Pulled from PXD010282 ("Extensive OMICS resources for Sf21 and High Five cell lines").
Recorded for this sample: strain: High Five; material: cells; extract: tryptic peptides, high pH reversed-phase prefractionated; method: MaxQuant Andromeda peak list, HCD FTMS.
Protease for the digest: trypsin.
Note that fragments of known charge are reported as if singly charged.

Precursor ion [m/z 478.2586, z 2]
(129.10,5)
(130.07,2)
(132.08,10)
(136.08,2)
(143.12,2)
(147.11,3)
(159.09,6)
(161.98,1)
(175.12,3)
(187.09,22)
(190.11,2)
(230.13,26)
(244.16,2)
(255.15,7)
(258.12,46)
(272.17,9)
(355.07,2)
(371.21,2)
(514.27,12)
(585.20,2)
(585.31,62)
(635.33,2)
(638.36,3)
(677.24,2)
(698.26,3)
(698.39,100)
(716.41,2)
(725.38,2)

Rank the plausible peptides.
AWIANQPR, 99%

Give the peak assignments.
- imm. W, 159.09
- y1, 175.12
- a2, 230.13
- y2-NH3, 255.15
- b2, 258.12
- y2, 272.17
- b3, 371.21
- y4, 514.27
- y5, 585.31
- y6, 698.39

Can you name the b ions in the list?
b2 and b3.

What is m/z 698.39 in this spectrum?
m/z: 698.39 | Ion: y6 | Description: the last 6 residues (IANQPR), charge 1+

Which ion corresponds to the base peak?
For m/z 698.39, the assignment is y6: the last 6 residues (IANQPR), charge 1+.